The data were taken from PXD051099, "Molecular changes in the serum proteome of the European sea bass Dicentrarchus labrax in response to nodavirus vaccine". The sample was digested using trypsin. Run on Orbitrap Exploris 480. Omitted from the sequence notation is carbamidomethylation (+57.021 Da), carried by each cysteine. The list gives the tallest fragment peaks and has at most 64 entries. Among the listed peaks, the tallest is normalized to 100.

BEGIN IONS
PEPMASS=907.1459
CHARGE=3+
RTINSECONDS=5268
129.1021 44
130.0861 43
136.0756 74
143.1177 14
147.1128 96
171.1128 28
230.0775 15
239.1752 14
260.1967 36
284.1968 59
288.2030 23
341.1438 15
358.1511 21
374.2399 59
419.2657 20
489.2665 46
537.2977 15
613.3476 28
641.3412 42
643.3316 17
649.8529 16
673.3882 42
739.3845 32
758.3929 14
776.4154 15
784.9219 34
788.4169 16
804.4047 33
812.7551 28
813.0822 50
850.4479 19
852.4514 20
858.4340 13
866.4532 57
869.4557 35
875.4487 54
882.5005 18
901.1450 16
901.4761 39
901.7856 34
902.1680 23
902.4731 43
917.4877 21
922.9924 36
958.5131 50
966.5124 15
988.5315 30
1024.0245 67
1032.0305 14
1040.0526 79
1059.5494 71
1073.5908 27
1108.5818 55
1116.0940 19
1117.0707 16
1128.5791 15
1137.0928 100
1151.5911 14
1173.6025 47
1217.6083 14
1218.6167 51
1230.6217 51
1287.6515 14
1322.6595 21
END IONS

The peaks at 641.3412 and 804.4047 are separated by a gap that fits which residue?
A residue mass of 163.0633, that of tyrosine (Y), matches the observed gap of 163.0635.

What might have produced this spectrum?
LGLYGHYIRPQVGNYLSDAIDNIK
Estimated confidence: confident
Alternative assignments: -

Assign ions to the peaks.
* 1137.0928 = y20++
* 147.1128 = y1
* 1040.0526 = y18++
* 136.0756 = imm Y
* 1059.5494 = b19++
* 1024.0245 = b18++
* 284.1968 = b3
* 374.2399 = y3
* 866.4532 = b15++
* 1108.5818 = y19++
* 875.4487 = y8
* 1218.6167 = y21++
* 1230.6217 = b22++
* 958.5131 = y17++
* 1173.6025 = b21++
* 489.2665 = y4
* 129.1021 = y1-H2O
* 130.0861 = y1-NH3
* 641.3412 = b6
* 673.3882 = y6
* 901.4761 = precursor-NH3+++
* 260.1967 = y2
* 922.9924 = b16++
* 869.4557 = y23+++
* 784.9219 = b14++
* 804.4047 = b7
* 988.5315 = y9
* 171.1128 = b2
* 613.3476 = a6
* 1073.5908 = b9
* 358.1511 = internal YGH
* 1322.6595 = y12
* 917.4877 = b8
* 850.4479 = y22+++
* 1116.0940 = b20++
* 649.8529 = b11++
* 788.4169 = y7
* 901.1450 = precursor-H2O+++
* 230.0775 = internal DN
* 1128.5791 = y20-NH3++
* 537.2977 = b9++
* 966.5124 = b17++
* 1151.5911 = y10
* 143.1177 = a2